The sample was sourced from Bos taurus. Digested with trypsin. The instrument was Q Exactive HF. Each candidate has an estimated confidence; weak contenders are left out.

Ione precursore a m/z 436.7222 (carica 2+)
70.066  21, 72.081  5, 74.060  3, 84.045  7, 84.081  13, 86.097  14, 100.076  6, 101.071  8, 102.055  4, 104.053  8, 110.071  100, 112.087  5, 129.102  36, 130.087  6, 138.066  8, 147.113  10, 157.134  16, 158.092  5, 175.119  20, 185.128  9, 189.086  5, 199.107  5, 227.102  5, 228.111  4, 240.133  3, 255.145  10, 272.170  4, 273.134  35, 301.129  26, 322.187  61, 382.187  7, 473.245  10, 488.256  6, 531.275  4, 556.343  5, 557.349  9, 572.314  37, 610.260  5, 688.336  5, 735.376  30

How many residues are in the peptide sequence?
The peptide has 7 residues.

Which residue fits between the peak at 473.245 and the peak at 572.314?
The residue matching the gap of 99.069 is valine (V), residue mass 99.068.

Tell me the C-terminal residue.
That is arginine (R).

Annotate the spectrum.
- immonium P, 70.066
- immonium V, 72.081
- immonium H, 110.071
- immonium R-NH3, 112.087
- y1-NH3, 158.092
- y1, 175.119
- y2-NH3, 255.145
- y2, 272.170
- a2, 273.134
- b2, 301.129
- b3-H2O, 382.187
- y4, 473.245
- y5, 572.314
- y6, 735.376

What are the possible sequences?
- HYVSNPR (prob. 99%)